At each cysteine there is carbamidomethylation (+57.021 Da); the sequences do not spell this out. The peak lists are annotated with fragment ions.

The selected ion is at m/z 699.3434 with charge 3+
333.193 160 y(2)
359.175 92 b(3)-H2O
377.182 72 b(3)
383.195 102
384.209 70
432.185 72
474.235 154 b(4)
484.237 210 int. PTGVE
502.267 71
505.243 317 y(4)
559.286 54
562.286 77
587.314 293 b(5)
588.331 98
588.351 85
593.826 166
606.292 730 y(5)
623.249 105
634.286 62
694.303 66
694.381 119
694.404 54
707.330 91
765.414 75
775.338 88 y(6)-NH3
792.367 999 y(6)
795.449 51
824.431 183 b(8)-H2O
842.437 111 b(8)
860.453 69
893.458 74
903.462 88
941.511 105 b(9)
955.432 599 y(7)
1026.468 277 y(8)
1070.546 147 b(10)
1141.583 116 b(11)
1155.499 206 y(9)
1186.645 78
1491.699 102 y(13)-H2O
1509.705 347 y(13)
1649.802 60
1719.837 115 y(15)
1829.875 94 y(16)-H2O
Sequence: FTQPLPTGVEAYWTGDWK
Chance of being right: 0.99
Alternative assignments: nothing close
Modified residues: none
Calculated mass: 2095.0051 Da
Matched intensity: 76%
Backbone bonds with an ion: 11 of 17
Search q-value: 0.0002
Neutral mass: 2095.008 Da
Residues the ladder does not order: F1-Q3, P6-G8, G15-D16, W17-K18

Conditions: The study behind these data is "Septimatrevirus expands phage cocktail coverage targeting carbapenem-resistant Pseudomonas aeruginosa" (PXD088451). Digestion protease: trypsin. For these measurements the instrument was timsTOF HT.